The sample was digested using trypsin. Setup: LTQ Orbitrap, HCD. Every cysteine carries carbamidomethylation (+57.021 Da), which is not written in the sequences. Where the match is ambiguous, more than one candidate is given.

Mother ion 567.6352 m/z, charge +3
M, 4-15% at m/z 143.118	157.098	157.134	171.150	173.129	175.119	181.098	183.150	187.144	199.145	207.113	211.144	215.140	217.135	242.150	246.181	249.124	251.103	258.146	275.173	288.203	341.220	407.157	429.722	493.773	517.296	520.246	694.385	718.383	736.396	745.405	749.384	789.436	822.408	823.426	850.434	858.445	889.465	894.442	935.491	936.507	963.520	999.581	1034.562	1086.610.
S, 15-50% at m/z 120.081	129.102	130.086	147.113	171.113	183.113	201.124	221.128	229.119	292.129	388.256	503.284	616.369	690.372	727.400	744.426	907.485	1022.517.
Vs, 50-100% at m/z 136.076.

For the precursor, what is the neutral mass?
1699.884 Da; that is (m/z − 1.00728) times 3.

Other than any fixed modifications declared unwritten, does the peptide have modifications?
None to report.

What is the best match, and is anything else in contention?
TFQTHSPIVDSIEVK (99%)

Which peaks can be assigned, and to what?
120.081: immonium F | 129.102: y1-H2O | 130.086: y1-NH3 | 147.113: y1 | 221.128: a2 | 246.181: y2 | 249.124: b2 | 690.372: y6 | 718.383: y13-NH3++ | 789.436: y7 | 894.442: b8-H2O | 999.581: y9 | 1086.610: y10